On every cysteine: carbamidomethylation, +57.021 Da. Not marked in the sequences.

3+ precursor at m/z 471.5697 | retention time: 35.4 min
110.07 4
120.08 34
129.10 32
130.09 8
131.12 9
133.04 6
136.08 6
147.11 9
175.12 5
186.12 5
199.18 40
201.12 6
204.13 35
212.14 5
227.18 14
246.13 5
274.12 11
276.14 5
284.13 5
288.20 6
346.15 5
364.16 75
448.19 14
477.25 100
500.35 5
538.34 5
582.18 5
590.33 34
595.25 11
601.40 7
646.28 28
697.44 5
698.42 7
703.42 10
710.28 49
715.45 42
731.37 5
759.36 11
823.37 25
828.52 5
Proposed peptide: KM(+15.99)GDFDLILCGK (0.99)
Modifications: oxidation on M2; Theoretical neutral mass: 1411.6840 Da; Precursor error: +2.3 ppm; Cleavages seen: 9 of 11; Species: Anaerostipes caccae; Residues the ladder does not order: K1-M2, G3-D4
Interpreted peaks: {"477.25": "y4", "364.16": "y3", "710.28": "b6", "199.18": "LI-CO internal", "204.13": "y2", "590.33": "y5", "120.08": "immonium F", "129.10": "y1-H2O", "646.28": "b6-CH4SO", "823.37": "b7", "227.18": "LI internal", "448.19": "b4", "274.12": "LC internal", "759.36": "b7-CH4SO", "595.25": "b5", "703.42": "y6", "147.11": "y1", "130.09": "y1-NH3", "133.04": "immonium C(cam)", "212.14": "b2-CH4SO", "186.12": "y2-H2O", "346.15": "y3-H2O", "246.13": "LC-CO internal", "276.14": "b2"}

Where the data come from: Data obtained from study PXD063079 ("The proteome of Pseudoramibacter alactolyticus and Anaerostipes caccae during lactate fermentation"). The study's record names Anaerostipes caccae and Pseudoramibacter alactolyticus. Conditions of this sample: material: cells; time: mid-exponential phase. The enzyme used for digestion was trypsin. The instrument was Q Exactive, and the fragmentation method was HCD.